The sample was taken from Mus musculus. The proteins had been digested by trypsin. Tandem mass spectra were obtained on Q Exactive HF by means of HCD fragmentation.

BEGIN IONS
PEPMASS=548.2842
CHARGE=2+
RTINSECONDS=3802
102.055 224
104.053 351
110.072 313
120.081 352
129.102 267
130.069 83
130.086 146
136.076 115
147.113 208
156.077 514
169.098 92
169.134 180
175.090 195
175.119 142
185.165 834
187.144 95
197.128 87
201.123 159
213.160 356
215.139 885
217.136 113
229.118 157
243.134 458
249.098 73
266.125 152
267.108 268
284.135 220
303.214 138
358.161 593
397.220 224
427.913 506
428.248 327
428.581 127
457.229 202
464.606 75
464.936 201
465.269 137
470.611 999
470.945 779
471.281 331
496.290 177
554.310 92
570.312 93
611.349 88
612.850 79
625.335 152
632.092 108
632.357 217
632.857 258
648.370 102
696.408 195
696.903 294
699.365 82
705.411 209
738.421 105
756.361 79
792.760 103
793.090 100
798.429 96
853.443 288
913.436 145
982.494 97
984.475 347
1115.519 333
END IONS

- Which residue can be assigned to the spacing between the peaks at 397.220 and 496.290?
  gap=99.070; residue=valine (V); residue mass=99.068

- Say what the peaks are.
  [(156.08, "y1"), (284.14, "y2"), (397.22, "y3"), (496.29, "y4"), (625.34, "y5"), (738.42, "y6"), (853.44, "y7"), (982.49, "y8"), (243.13, "b2"), (358.16, "b3"), (699.37, "b6"), (266.13, "y2-H2O"), (267.11, "y2-NH3"), (215.14, "a2"), (457.23, "DLEV internal"), (102.06, "immonium E"), (110.07, "immonium H")]

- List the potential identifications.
  1. LEDLEVIQH (confidence 0.90)